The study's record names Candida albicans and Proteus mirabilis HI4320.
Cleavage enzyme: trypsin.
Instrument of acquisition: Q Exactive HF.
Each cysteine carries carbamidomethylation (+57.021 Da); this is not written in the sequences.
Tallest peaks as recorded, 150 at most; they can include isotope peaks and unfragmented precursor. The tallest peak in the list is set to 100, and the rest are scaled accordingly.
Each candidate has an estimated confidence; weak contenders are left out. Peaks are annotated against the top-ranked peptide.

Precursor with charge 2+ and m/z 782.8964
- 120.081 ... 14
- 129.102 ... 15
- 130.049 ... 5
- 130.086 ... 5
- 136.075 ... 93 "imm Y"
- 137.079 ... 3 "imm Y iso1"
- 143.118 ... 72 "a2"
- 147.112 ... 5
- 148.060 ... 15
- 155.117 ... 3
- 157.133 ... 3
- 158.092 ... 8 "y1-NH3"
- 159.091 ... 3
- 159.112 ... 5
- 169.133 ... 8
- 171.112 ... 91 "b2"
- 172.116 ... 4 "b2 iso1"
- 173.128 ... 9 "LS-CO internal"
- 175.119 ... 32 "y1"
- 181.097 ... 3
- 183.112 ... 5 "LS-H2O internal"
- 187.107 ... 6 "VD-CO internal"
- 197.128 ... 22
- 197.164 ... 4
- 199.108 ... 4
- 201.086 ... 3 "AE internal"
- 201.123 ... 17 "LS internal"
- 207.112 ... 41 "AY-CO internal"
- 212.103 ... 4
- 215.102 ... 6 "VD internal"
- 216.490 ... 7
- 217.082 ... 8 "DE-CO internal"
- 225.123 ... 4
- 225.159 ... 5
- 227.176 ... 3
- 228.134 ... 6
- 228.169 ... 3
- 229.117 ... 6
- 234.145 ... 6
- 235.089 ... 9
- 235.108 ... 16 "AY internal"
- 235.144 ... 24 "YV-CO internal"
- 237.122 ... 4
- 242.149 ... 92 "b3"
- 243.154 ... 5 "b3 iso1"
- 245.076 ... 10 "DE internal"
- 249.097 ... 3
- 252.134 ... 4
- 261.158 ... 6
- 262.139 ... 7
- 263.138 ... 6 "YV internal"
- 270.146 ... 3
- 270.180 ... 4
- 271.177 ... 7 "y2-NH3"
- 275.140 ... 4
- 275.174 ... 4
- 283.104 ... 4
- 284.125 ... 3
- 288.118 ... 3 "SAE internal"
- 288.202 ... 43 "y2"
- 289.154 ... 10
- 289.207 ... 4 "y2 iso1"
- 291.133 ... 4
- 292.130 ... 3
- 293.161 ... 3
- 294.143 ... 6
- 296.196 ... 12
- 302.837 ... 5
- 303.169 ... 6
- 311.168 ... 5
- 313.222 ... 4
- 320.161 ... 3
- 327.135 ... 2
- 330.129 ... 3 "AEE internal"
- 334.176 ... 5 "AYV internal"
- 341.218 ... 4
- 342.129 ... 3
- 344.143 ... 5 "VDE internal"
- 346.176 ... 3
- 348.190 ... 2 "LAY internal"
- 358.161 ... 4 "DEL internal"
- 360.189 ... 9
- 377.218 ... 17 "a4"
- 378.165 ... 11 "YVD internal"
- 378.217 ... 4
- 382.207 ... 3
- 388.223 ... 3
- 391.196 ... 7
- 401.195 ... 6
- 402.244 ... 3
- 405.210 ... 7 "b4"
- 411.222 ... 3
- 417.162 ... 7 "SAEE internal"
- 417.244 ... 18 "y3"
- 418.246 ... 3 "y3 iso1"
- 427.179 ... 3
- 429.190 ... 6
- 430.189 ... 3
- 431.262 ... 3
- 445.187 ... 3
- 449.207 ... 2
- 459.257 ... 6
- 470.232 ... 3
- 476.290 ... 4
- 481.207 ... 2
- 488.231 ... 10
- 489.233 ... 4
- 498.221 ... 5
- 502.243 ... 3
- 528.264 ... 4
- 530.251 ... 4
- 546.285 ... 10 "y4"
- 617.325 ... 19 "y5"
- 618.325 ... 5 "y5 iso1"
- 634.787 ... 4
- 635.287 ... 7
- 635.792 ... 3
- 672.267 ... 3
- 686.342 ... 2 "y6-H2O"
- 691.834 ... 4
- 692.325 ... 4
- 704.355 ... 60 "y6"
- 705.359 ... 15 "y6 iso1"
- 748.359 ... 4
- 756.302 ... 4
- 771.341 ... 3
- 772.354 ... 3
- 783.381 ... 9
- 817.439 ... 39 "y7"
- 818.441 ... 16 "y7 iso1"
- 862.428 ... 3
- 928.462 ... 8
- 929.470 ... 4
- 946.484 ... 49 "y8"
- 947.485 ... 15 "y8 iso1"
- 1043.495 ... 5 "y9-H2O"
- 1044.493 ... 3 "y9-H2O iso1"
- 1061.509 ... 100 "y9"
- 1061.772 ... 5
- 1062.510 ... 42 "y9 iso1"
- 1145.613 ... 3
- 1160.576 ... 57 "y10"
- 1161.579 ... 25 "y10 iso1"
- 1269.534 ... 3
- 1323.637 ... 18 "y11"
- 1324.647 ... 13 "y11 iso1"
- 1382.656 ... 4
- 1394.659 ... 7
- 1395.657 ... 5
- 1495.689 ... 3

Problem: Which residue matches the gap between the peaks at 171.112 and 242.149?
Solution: For a gap of 71.037, the match is alanine (A), with residue mass 71.037.

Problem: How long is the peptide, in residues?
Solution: Residue count: 14.

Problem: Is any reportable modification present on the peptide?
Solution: No, there is none to report.

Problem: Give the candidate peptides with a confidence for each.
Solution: GLAYVDELSAEEIR (secure, 99%)

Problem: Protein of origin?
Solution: Glutamine--tRNA ligase (glnS, B4EV71, Proteus mirabilis), residues 118 to 131.